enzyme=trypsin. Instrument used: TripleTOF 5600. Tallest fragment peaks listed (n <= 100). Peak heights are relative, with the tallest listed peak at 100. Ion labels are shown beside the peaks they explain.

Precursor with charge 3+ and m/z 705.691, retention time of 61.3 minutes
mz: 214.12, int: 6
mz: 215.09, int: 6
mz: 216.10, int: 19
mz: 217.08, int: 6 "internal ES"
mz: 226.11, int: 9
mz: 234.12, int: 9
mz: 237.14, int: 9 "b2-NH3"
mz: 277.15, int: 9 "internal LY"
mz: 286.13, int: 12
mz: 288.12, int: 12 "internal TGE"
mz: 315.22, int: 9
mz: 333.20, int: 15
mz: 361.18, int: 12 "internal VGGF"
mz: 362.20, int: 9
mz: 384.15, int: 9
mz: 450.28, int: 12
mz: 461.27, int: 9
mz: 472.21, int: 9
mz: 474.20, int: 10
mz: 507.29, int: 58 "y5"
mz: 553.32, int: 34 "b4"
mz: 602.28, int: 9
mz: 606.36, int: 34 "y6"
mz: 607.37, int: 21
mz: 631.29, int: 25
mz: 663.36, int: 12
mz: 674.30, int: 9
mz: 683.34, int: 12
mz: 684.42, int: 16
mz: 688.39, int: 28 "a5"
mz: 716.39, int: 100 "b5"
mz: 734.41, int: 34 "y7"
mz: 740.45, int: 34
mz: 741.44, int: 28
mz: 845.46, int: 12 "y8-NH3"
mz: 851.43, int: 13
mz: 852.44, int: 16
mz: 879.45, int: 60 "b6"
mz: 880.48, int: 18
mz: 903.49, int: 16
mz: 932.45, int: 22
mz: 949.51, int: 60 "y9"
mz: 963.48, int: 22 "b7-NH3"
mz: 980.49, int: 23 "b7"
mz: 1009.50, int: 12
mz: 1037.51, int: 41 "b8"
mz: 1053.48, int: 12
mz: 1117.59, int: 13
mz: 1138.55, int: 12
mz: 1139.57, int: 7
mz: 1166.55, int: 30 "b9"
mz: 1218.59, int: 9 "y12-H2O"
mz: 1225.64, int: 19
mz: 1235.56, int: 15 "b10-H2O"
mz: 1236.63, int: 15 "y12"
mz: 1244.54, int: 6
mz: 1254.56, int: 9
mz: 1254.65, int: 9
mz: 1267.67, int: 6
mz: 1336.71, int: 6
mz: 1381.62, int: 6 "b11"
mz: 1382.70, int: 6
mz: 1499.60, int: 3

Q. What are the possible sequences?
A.
  RPWLYYTGESQQVGGFVK (0.99)

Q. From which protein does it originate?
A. Carboxypeptidase (ctsa, A0A060WYC3), residues 416 to 433.